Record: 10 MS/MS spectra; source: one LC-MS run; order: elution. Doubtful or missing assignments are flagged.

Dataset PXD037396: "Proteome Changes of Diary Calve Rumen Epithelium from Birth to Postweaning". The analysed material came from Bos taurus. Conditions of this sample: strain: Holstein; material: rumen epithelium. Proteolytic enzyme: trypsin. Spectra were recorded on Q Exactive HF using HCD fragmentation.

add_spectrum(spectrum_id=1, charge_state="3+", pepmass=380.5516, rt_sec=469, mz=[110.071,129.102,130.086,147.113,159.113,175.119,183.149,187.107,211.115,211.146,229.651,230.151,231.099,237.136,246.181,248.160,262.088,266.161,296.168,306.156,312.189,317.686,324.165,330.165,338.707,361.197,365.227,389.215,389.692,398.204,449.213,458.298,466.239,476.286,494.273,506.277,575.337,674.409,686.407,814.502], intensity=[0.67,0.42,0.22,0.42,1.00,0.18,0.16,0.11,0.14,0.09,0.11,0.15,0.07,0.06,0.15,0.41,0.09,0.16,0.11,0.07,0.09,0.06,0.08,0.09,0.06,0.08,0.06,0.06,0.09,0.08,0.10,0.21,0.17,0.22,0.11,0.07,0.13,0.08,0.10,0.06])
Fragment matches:
ion	m/z
y1	147.11
y2	246.18
y5	575.34
y6	674.41
y9^2	506.28
b4	466.24
b7^2	398.20
y1-18	129.10
y1-17	130.09
b4-17	449.21
b7-17^2	389.69
int. VTE	330.17
imm H	110.07
Proposed peptide: KAEHVTEVVK
Posterior probability: 0.99
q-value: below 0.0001 | Order not fixed by the main ion series: A2-H4, T6-E7
Apparently also in the isolation window: SVHKVEPITK, charge 3, m/z 379.89; its peaks: b2 187.11, y2 248.16, b3 324.17, y4 458.30, y6 686.41, y7 814.50

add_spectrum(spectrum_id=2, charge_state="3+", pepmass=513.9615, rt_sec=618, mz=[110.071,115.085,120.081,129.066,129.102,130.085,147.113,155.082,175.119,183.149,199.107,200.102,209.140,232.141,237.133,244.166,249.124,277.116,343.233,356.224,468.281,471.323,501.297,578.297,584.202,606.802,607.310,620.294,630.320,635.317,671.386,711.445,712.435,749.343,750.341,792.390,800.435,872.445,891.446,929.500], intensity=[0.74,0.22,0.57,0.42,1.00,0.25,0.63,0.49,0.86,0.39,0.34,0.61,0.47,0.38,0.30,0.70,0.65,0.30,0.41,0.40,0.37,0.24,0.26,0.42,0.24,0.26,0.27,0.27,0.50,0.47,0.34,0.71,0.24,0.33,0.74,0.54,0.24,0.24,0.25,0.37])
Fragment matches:
ion	m/z
y1	147.11
y2	244.17
y6	711.45
y6^2	356.22
y1-18	129.10
y1-17	130.09
Proposed peptide: KVVSQESAPIKEPK
Posterior probability: 0.90
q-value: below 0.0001 | From protein: SH3 domain containing 21 (SH3D21, F1MWB6) | Order not fixed by the main ion series: K1-A8, P9-E12

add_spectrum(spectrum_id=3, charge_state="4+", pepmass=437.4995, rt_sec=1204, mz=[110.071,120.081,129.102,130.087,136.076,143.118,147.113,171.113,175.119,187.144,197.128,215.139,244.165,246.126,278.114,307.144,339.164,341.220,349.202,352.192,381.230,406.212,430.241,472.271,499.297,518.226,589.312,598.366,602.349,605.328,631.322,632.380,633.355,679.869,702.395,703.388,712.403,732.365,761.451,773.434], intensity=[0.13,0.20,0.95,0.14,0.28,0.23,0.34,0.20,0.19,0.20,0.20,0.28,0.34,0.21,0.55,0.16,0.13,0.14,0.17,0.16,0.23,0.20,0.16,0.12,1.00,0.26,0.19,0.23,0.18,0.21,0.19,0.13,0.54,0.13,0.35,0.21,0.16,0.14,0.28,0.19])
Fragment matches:
ion	m/z
y1	147.11
y5	605.33
y12^2	679.87
y1-18	129.10
y1-17	130.09
y4-17^2	246.13
imm F	120.08
imm Y	136.08
Proposed peptide: IFKPAVQETKPPTYK
Posterior probability: 0.60

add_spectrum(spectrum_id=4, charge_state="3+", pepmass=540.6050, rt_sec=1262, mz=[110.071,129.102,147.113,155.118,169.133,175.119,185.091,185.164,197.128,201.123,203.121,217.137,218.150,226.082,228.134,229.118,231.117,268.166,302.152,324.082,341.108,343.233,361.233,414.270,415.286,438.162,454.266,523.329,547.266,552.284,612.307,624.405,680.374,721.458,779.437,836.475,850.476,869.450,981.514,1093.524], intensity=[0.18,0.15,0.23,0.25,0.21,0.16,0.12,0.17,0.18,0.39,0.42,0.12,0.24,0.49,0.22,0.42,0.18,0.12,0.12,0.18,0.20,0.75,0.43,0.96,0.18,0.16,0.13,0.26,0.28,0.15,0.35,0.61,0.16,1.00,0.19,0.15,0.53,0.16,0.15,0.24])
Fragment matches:
ion	m/z
y1	147.11
y6	552.28
y11	1093.52
y11^2	547.27
b2	229.12
y1-18	129.10
a2	201.12
imm H	110.07
Proposed peptide: VEVQAPDTDIHGPGGK
Posterior probability: 0.90
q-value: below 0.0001 | From protein: AHNAK nucleoprotein (AHNAK, A0A3Q1NE82) | Order not fixed by the main ion series: V1-E2, V3-A5, P6-I10, H11-G15

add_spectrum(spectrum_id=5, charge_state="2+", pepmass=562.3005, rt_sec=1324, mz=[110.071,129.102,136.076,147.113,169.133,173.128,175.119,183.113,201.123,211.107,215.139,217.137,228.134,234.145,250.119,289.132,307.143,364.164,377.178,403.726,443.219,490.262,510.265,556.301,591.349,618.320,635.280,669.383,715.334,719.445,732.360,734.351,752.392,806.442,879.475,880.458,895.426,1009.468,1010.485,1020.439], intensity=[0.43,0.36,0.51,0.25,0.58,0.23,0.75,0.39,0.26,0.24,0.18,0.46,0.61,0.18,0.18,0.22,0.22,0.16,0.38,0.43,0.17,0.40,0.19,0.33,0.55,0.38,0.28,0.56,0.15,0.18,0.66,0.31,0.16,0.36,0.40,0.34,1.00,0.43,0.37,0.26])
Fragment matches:
ion	m/z
y1	175.12
y3	443.22
y4	556.30
y5	669.38
y6	806.44
y6^2	403.73
y2-17	289.13
imm H	110.07
Proposed peptide: MSVHLIHMR
Posterior probability: 0.95
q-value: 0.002 | Order not fixed by the main ion series: M1-V3, H7-M8
Apparently also in the isolation window: LNYNQLSDR, charge 2, m/z 561.78; its peaks: b2 228.13, y3 377.18, y4 490.26, y5 618.32, y6 732.36, y7 895.43, y8 1009.47

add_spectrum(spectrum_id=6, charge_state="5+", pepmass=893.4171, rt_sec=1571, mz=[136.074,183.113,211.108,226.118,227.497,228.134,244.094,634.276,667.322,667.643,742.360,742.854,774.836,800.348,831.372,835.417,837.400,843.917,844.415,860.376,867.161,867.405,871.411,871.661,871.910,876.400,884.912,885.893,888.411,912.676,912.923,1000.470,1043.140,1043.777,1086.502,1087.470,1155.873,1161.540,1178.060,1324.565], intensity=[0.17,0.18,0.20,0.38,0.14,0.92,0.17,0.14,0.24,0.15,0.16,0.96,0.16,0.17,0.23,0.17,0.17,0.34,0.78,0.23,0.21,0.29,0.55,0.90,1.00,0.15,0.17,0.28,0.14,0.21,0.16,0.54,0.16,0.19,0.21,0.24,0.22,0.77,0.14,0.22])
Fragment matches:
ion	m/z
y11	1324.57
y13^2	774.84
y14^2	831.37
y17^2	1000.47
y17^3	667.32
y20^2	1178.06
y27^3	1086.50
y29^3	1161.54
b2	228.13
b2-17	211.11
imm Y	136.07
Proposed peptide: LNMDQESYPQIQC(cam)NHHIVQQPQIIHSPHC(cam)EQSHSSQK
Posterior probability: 0.60

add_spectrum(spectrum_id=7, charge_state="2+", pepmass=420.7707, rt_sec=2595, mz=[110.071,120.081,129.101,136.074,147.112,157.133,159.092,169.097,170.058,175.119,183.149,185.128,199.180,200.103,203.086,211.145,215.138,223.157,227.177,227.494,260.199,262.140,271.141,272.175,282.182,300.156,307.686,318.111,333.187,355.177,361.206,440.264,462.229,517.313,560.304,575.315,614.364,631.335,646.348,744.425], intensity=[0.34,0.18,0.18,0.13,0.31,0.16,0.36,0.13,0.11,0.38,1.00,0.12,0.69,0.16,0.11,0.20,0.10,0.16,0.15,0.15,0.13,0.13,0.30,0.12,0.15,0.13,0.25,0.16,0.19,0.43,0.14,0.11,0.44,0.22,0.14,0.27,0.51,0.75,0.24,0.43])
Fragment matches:
ion	m/z
y1	147.11
y2	260.20
y4	517.31
y5	614.36
y5^2	307.69
b2	227.18
y1-18	129.10
a2	199.18
int. LPA	282.18
int. PAW	355.18
imm W	159.09
Proposed peptide: LLPAWIK
Posterior probability: 0.85
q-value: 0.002 | Order not fixed by the main ion series: A4-W5

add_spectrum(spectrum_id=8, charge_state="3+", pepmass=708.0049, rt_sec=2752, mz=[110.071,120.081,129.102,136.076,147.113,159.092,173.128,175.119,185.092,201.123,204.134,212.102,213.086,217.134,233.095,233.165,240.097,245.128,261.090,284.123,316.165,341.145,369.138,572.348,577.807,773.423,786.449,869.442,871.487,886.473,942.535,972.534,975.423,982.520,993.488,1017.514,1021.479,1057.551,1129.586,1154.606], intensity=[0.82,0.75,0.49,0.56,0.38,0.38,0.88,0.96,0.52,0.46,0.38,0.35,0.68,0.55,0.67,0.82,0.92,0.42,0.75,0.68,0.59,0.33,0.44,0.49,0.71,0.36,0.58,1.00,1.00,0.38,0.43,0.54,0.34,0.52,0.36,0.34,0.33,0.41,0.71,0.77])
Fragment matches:
ion	m/z
y1	175.12
y5	572.35
y7	869.44
y8	982.52
y9	1129.59
b2-17	240.10
b3-17	369.14
imm H	110.07
imm F	120.08
imm Y	136.08
Proposed peptide: QQEDSYEIFIC(cam)HANVIR
Posterior probability: 0.90
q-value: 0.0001 | From protein: Serine/threonine-protein phosphatase PGAM5, mitochondrial (PGAM5, E1BIE7) | Order not fixed by the main ion series: Q1-I8, C11-H12, A13-I16

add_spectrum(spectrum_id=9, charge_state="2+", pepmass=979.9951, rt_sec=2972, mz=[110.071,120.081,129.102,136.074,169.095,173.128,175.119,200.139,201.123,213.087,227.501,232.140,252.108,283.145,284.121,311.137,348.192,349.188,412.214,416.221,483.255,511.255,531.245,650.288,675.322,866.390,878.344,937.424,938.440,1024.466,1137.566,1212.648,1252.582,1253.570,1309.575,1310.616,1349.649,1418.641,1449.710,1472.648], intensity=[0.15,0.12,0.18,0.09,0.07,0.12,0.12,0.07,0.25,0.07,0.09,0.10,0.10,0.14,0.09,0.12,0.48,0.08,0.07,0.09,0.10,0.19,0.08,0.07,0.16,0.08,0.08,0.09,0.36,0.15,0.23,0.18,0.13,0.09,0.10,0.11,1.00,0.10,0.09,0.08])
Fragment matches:
ion	m/z
y1	175.12
y8	938.44
y10	1137.57
y12	1349.65
y12^2	675.32
b2	201.12
b3	348.19
b4	511.26
a2	173.13
int. AK	200.14
int. PD	213.09
int. FY-28	283.15
int. PDA	284.12
int. FY	311.14
imm F	120.08
imm Y	136.07
Proposed peptide: SIFYVPDAKPSMFDVSR
Posterior probability: 0.90
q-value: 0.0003 | From protein: Heat shock protein 75 kDa, mitochondrial (TRAP1, Q2TBI4) | Order not fixed by the main ion series: S1-I2, P6-D7, A8-K9, P10-S16

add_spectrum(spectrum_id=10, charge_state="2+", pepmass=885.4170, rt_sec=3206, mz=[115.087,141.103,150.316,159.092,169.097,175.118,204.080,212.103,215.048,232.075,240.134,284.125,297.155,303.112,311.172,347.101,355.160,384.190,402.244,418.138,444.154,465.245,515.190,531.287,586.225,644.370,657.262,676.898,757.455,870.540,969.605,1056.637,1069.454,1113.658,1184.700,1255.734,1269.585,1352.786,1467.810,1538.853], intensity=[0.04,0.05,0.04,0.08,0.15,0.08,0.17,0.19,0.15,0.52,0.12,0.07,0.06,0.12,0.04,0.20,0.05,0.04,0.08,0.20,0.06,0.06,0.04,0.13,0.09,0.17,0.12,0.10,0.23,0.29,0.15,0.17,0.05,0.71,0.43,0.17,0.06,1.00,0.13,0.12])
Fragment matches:
ion	m/z
y9	1069.45
y11	1269.59
b2-18	169.10
imm W	159.09
Proposed peptide: VSWQSLYDDIETGEK
Posterior probability: 0.60